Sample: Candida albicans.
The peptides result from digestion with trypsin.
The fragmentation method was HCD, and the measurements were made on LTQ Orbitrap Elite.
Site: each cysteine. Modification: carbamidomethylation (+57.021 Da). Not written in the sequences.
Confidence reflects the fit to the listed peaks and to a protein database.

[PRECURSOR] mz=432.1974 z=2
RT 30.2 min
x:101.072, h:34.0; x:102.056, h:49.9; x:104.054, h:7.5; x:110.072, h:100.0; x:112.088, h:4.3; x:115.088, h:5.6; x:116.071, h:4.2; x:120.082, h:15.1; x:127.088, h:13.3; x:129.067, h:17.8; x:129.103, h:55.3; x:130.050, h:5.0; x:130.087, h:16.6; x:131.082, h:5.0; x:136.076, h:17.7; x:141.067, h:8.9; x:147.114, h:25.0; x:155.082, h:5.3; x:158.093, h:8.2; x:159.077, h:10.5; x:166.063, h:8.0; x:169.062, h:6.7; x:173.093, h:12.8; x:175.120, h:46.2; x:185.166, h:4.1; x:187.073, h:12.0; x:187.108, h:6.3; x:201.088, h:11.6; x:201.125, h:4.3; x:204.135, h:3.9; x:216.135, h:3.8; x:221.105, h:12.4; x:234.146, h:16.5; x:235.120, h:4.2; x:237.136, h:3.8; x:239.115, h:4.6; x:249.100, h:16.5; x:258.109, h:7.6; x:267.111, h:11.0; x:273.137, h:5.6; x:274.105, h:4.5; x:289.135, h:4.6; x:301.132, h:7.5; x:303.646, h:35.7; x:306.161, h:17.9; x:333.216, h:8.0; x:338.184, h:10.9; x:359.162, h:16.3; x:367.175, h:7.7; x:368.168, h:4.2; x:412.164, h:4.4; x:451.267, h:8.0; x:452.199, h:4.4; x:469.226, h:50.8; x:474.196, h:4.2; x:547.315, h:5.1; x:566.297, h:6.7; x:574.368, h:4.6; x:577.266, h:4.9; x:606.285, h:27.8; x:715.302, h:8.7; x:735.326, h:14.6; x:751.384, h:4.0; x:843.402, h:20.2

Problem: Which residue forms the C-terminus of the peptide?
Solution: R (arginine).

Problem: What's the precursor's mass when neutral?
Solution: 862.380 Da; that is (m/z − 1.00728) times 2.

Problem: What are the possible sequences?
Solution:
- GAEHYMR 98%

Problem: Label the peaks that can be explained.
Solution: a2 at 101.07, imm. E at 102.06, imm. M at 104.05, imm. H at 110.07, imm. R-NH3 at 112.09, b2 at 129.07, imm. Y at 136.08, y1-NH3 at 158.09, int. AE-CO at 173.09, y1 at 175.12, int. AE at 201.09, int. EH-CO at 239.12, int. EH-H2O at 249.10, b3 at 258.11, int. EH at 267.11, int. HY-CO at 273.14, y2-NH3 at 289.14, int. HY at 301.13, y4++ at 303.65, y2 at 306.16, y5-H2O++ at 359.16, y5++ at 368.17, y3-NH3 at 452.20, y3 at 469.23, y4 at 606.29, y5 at 735.33

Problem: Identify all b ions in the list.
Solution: b2 and b3.